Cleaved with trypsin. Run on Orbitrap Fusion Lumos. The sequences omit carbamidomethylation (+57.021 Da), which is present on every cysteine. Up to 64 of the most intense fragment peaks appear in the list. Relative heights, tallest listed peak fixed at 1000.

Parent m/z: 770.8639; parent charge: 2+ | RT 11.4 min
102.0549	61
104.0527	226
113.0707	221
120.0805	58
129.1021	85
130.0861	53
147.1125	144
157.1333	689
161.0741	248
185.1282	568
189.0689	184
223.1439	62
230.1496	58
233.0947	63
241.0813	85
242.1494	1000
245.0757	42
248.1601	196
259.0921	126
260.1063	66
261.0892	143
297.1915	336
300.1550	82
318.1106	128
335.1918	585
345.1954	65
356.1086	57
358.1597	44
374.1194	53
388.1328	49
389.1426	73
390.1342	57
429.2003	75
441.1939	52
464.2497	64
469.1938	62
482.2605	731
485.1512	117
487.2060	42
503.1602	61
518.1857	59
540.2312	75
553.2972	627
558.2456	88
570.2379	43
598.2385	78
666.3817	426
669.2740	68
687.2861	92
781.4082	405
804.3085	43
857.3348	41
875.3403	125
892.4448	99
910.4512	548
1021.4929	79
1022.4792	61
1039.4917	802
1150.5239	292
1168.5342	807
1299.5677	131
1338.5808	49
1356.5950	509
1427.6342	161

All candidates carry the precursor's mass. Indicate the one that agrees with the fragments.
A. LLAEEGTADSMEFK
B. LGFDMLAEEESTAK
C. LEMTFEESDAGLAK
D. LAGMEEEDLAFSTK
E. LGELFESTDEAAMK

LAGMEEEDLAFSTK, choice D. Matched ions (b and y): 2 for A, 2 for B, 2 for C, 16 for D and 3 for E.

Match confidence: high
Fragment annotation: 102.0549: E immonium, 104.0527: M immonium, 120.0805: F immonium, 129.1021: y1-18, 130.0861: y1-17, 147.1125: y1, 157.1333: a2, 161.0741: internal GM-28, 185.1282: b2, 189.0689: internal GM, 230.1496: y2-18, 233.0947: internal ME-28, 241.0813: internal EE-18, 242.1494: b3, 245.0757: internal ED, 248.1601: y2, 259.0921: internal EE, 260.1063: internal AGM, 261.0892: internal ME, 300.1550: internal DLA, 318.1106: internal GME, 335.1918: y3, 356.1086: internal EED-18, 358.1597: internal EDL, 374.1194: internal EED, 388.1328: internal EEE, 390.1342: internal MEE, 429.2003: internal EDLA, 464.2497: y4-18, 482.2605: y4, 487.2060: internal EEDL, 503.1602: internal EEED, 553.2972: y5, 666.3817: y6, 781.4082: y7, 857.3348: b8-18, 875.3403: b8, 892.4448: y8-18, 910.4512: y8, 1039.4917: y9, 1150.5239: y10-18, 1168.5342: y10, 1299.5677: y11, 1338.5808: y12-18, 1356.5950: y12, 1427.6342: y13